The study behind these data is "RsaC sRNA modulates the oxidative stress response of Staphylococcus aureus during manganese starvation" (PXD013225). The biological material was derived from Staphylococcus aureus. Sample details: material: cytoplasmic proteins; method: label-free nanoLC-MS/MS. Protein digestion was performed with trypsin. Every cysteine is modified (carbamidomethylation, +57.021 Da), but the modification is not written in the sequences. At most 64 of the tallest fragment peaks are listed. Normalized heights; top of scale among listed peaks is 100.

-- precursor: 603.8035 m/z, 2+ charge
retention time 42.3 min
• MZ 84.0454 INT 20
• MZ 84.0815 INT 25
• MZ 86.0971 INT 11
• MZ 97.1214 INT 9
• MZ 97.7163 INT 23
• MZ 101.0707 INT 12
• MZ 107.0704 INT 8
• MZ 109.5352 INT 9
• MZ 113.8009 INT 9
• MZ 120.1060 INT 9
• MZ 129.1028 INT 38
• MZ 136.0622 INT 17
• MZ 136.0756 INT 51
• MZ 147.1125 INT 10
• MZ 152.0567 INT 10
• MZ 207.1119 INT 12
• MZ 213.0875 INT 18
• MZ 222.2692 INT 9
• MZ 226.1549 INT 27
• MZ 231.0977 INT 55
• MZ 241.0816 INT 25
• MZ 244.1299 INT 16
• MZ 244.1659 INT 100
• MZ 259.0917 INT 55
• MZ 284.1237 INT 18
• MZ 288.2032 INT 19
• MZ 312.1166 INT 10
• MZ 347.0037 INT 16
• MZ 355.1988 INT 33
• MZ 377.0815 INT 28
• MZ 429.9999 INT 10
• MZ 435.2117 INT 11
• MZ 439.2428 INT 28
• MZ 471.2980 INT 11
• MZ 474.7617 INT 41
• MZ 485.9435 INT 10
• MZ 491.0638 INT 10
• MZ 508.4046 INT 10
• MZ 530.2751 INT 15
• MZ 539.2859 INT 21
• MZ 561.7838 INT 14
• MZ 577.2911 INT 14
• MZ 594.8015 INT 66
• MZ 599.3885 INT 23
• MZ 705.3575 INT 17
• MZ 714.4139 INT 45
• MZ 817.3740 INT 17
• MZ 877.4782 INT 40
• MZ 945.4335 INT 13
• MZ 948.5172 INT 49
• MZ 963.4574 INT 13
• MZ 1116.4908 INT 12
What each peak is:
  147.1125 y1
  244.1659 y2
  471.2980 y4
  599.3885 y5
  714.4139 y6
  877.4782 y7
  439.2428 y7^2
  948.5172 y8
  474.7617 y8^2
  539.2859 y9^2
  259.0917 b2
  129.1028 y1-H2O
  226.1549 y2-H2O
  355.1988 y3-NH3
  530.2751 y9-H2O^2
  241.0816 b2-H2O
  312.1166 b3-H2O
  817.3740 b7-H2O
  945.4335 b8-H2O
  231.0977 a2
  594.8015 prec-H2O^2
  244.1299 internal DK
  84.0454 imm E-H2O
  84.0815 imm K-NH3
  101.0707 imm Q
  136.0756 imm Y
Sequences that fit:
#1 EEAYDKVQPK (99%)
Mods: none
Elemental formula: C53H83N13O19
Theoretical neutral mass: 1205.5928 Da
Error: -0.3 ppm
Share of listed intensity explained: 71%
Bonds covered: 8 of 9
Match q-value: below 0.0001
Source protein: Adenylosuccinate lyase (purB, Q99SX9)
Protein's organism: Staphylococcus aureus
Order taken from the database: V7-Q8